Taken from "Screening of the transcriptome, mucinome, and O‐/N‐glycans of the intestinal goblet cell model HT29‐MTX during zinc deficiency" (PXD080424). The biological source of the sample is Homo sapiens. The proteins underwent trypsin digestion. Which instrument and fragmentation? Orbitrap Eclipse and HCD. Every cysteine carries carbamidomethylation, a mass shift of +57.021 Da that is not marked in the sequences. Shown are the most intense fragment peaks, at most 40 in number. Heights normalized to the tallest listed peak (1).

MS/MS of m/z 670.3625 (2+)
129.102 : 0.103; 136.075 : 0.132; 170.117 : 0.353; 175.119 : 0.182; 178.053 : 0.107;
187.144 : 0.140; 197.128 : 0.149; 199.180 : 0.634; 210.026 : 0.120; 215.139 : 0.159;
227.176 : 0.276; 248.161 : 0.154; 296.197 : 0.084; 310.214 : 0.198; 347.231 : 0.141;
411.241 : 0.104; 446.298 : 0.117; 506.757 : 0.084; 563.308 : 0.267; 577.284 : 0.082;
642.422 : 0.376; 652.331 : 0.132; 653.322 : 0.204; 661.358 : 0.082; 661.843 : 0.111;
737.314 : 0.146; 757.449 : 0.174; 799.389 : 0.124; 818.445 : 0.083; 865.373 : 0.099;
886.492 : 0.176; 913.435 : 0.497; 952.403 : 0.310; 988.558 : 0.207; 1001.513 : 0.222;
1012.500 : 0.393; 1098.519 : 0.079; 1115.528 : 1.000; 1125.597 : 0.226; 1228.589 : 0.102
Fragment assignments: 175.119: y1 +R, 818.445: y7, 988.558: y9 +GI, 1125.597: y10 +H, 563.308: y10^2+, 661.358: parent-H2O^2+, 661.843: parent-NH3^2+
Peptide: N[Deamidated]VHGINFVSPVR (0.40)
Observed mass: 1338.710 Da